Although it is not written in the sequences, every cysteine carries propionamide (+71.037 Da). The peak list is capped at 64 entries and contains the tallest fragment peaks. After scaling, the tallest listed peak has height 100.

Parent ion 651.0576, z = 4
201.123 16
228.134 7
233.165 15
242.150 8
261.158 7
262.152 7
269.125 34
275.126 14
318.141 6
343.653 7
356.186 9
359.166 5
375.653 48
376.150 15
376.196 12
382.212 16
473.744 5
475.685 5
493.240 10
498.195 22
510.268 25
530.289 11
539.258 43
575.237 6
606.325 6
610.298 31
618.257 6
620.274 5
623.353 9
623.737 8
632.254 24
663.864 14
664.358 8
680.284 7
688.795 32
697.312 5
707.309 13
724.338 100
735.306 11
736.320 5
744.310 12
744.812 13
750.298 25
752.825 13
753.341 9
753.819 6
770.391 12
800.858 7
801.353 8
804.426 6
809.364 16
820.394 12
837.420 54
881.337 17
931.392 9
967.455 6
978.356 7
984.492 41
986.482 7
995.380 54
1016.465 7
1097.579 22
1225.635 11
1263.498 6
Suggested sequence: HHVM(+15.99)NDMNPGNLQLFINAYNSR
Certainty: very strong
PTMs: oxidation on M4
Molecular formula: C111H169N35O34S2
Bonds covered: 16 of 21
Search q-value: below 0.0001
From protein: N-myc downstream regulated 1 (NDRG1, A0A3Q1M9W0)
Measured neutral mass: 2600.201 Da
Residues whose order the peaks leave open: V3-N5, P9-G10, S21-R22
Assignments: 228.13 is int NL, 233.17 is int LF-CO, 242.15 is int LQ, 261.16 is int LF, 262.15 is y2, 269.13 is int NPG, 275.13 is b2, 318.14 is b5(2+), 356.19 is b3-H2O, 359.17 is y3-NH3, 375.65 is b6(2+), 376.20 is y3, 382.21 is int PGNL, 498.20 is b8(2+), 510.27 is int PGNLQ, 539.26 is y4, 575.24 is b10(2+), 610.30 is y5, 623.35 is int PGNLQL, 623.74 is b11-NH3(2+), 632.25 is b11(2+), 680.28 is b12-NH3(2+), 688.80 is b12(2+), 707.31 is y6-NH3, 724.34 is y6, 744.31 is b13-NH3(2+), 744.81 is b13-NH3(2+) M+1, 750.30 is b6, 752.83 is b13(2+), 800.86 is b14-NH3(2+), 801.35 is b14-NH3(2+) M+1, 809.36 is b14(2+), 820.39 is y7-NH3, 837.42 is y7, 881.34 is b7, 967.46 is y8-NH3, 978.36 is b8-NH3, 984.49 is y8, 995.38 is b8, 1097.58 is y9, 1225.64 is y10, 1263.50 is b11

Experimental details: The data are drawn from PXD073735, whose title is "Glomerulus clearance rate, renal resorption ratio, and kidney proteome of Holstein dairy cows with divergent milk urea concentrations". The sample under study is from Bos taurus. Sample details: strain: German Holstein; material: kidney cortex and medulla; medium: total mixed ration, 15% crude protein. Protease for the digest: trypsin. Instrument: Q Exactive HF.